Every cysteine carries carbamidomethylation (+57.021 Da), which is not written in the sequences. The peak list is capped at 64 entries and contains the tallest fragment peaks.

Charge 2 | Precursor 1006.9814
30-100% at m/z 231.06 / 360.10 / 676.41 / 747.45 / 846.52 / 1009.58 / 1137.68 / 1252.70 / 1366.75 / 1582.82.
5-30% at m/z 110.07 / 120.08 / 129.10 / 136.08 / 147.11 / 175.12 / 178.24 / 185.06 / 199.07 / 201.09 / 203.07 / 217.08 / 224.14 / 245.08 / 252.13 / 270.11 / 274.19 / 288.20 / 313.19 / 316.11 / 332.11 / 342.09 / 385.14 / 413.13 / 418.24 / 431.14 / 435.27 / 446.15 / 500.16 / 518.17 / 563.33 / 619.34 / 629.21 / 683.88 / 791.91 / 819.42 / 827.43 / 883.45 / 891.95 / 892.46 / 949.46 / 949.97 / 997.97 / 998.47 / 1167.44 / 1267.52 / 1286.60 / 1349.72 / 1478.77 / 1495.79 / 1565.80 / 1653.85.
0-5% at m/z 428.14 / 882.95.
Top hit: DDEASENDKYVALQFLR - firm
Formula: C87H133N23O32
Calculated monoisotopic mass: 2011.9487 Da
Mass error: -0.2 ppm
Share of listed intensity explained: 89%
Backbone bonds with an ion: 16 of 16
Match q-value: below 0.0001
Ions assigned: 120.08 -> imm. F; 136.08 -> imm. Y; 175.12 -> y1; 199.07 -> int(SE-H2O); 201.09 -> int(EA); 203.07 -> a2; 217.08 -> int(SE); 231.06 -> b2; 245.08 -> int(DE); 288.20 -> y2; 313.19 -> int(ALQ); 316.11 -> int(DEA); 332.11 -> a3; 342.09 -> b3-H2O; 360.10 -> b3; 413.13 -> b4-H2O; 418.24 -> y3-NH3; 431.14 -> b4; 435.27 -> y3; 446.15 -> int(SEND); 500.16 -> b5-H2O; 518.17 -> b5; 563.33 -> y4; 629.21 -> b6-H2O; 676.41 -> y5; 683.88 -> y11^2; 747.45 -> y6; 791.91 -> y13^2; 827.43 -> y14^2; 846.52 -> y7; 882.95 -> y15-H2O^2; 883.45 -> y15-H2O^2 M+1; 891.95 -> y15^2; 892.46 -> y15^2 M+1; 949.46 -> y16^2; 949.97 -> y16^2 M+1; 997.97 -> precursor-H2O^2; 998.47 -> precursor-NH3^2; 1009.58 -> y8; 1137.68 -> y9; 1167.44 -> b10; 1252.70 -> y10; 1349.72 -> y11-NH3; 1366.75 -> y11; 1478.77 -> y12-NH3; 1495.79 -> y12; 1565.80 -> y13-NH3; 1582.82 -> y13; 1653.85 -> y14

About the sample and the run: This one is from Prevotella intermedia ATCC 25611 = DSM 20706. Sample details: strain: ATCC 25611; medium: brain-heart infusion and tryptic soy broth with hemin, vitamin K and cysteine; time: 24 h growth. The enzyme used for digestion was trypsin. Instrument: Orbitrap Fusion Lumos.